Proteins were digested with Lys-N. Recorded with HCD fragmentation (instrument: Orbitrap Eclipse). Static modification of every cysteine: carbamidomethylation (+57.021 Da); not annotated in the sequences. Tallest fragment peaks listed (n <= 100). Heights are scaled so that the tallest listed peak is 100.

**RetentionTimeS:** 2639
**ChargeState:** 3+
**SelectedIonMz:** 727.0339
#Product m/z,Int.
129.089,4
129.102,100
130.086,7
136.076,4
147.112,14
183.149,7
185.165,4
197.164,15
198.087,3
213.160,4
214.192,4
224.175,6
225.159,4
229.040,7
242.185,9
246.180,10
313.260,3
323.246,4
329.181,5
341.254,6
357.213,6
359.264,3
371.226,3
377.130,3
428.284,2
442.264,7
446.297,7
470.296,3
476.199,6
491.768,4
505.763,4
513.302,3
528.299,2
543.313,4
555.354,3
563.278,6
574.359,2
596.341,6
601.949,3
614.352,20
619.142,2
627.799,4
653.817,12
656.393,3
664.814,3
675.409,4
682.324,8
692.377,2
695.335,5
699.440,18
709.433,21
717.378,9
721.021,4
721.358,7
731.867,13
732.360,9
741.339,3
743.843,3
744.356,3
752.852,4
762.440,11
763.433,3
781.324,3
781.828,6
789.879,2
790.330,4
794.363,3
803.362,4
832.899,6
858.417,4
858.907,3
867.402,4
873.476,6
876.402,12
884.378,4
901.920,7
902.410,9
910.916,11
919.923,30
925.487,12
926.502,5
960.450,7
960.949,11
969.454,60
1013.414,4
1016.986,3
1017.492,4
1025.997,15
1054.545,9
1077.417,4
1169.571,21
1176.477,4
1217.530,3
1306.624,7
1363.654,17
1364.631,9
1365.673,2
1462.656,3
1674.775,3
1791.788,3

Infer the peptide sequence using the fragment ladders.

The precursor's neutral mass is 2178.080 Da, given m/z 727.0339 and charge 3+.

y ions: C-terminus first, starting mass water plus a proton (19.018):
y1 147.112: +128.094 = K
y2 246.180: +99.068 = V
y3 359.264: +113.084 = L/I
y4 446.297: +87.033 = S
y5 574.359: +128.062 = Q
y6 675.409: +101.050 = T
y7 762.440: +87.031 = S
y8 925.487: +163.047 = Y
y9 1054.545: +129.058 = E
y10 1169.571: +115.026 = D
y11 1306.624: +137.053 = H
y12 1363.654: +57.030 = G
End of the y ladder to MH+: 815.43 = a stretch of undetermined residues

With a proton (1.007) as the starting point, the b ladder from the N-terminus reads:
b2 242.185: +241.178 = a gap that may be K + L/I (this step gives no order)
b3 341.254: +99.069 = V
b4 428.284: +87.030 = S
b ion 717.378: +289.094 = a stretch of undetermined residues
b ion 873.476: +156.098 = a gap that may be R, or G + V (this step gives no order)

Between the cleavages of b 717.378 and y 1363.654, by the precursor mass: 99.06 = V

Result: <241.178>VS<289.094>VGHDEYSTQSLVK, incomplete where a mass is shown. I and L are not distinguished.

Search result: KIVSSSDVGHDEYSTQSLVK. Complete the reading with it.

- KI: calculated 241.179, observed 241.178
- SSD: calculated 289.091, observed 289.094
The peptide's calculated mass is 2178.080 Da.

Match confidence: secure, 99%
Ion assignments:
129.102: y1-H2O
130.086: y1-NH3
136.076: imm. Y
147.112: y1
185.165: int IV-CO
213.160: int IV
214.192: a2
224.175: b2-H2O
225.159: b2-NH3
242.185: b2
246.180: y2
313.260: a3
323.246: b3-H2O
329.181: int QSL
341.254: b3
359.264: y3
377.130: int SSSD
428.284: b4
446.297: y4
505.763: b10++
563.278: b11++
574.359: y5
627.799: b12++
653.817: y11++
675.409: y6
682.324: y12++
717.378: b7
721.021: prec-H2O+++
721.358: prec-NH3+++
731.867: y13++
743.843: b14-H2O++
752.852: b14++
762.440: y7
794.363: b15-H2O++
803.362: b15++
832.899: y15++
867.402: b16++
873.476: b9
876.402: y16++
901.920: b17-H2O++
902.410: b17-NH3++
910.916: b17++
919.923: y17++
925.487: y8
960.450: y18-H2O++
960.949: y18-NH3++
969.454: y18++
1016.986: b19++
1017.492: y19-NH3++
1025.997: y19++
1054.545: y9
1169.571: y10
1306.624: y11
1363.654: y12